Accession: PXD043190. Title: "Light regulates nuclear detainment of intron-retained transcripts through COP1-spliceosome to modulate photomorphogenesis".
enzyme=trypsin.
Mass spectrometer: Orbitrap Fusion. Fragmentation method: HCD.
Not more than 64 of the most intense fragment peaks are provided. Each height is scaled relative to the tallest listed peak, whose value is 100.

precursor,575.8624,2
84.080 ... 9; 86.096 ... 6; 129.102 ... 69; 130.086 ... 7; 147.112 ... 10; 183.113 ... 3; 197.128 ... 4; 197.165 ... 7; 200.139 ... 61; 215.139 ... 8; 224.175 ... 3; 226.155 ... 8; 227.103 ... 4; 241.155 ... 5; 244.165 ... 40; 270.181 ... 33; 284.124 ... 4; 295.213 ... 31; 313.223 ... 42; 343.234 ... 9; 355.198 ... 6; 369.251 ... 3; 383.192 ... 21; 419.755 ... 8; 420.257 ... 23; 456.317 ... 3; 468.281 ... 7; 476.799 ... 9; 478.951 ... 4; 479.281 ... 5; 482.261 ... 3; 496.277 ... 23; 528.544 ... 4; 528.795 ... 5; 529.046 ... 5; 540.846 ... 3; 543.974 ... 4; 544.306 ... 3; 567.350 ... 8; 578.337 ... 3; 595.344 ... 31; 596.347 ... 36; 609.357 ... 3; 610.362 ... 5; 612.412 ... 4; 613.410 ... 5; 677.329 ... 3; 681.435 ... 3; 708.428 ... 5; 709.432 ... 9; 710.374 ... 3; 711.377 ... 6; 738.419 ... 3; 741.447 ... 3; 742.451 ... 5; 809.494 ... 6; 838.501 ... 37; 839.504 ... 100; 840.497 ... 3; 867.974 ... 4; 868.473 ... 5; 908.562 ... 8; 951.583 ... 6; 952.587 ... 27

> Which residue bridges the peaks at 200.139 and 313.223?
The interval measures 113.084 and matches leucine or isoleucine (L/I), residue mass 113.084.

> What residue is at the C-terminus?
K = lysine.

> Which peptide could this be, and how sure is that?
1. AKLPEGVIVPK | 0.99

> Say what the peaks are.
y(1) 147.112 | y(2) 244.165 | y(3) 343.234 | y(4) 456.317 | y(6) 612.412 | y(7) 741.447 | y(8) 838.501 | y(8)^2 419.755 | y(9) 951.583 | b(2) 200.139 | b(3) 313.223 | y(1)-H2O 129.102 | y(1)-NH3 130.086 | y(2)-H2O 226.155 | b(2)-NH3 183.113 | b(3)-H2O 295.213 | precursor-NH3^2 567.350 | internal GVI 270.181 | internal PEG 284.124 | internal GVIV 369.251 | internal PEGV 383.192 | internal KLPE 468.281 | internal PEGVI 496.277 | internal PEGVIV 595.344 | immonium K-NH3 84.080 | immonium L/I 86.096

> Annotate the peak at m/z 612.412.
Ion y(6) is the peak at m/z 612.412: the last 6 residues (GVIVPK), charge 1+.

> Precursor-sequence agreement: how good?
A theoretical m/z of 575.8633 puts the error at -1.6 ppm.

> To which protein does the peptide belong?
Light-harvesting complex-like protein OHP1, chloroplastic (OHP1, O81208), residues 42 to 52; it is shared, with other genes numbering 2.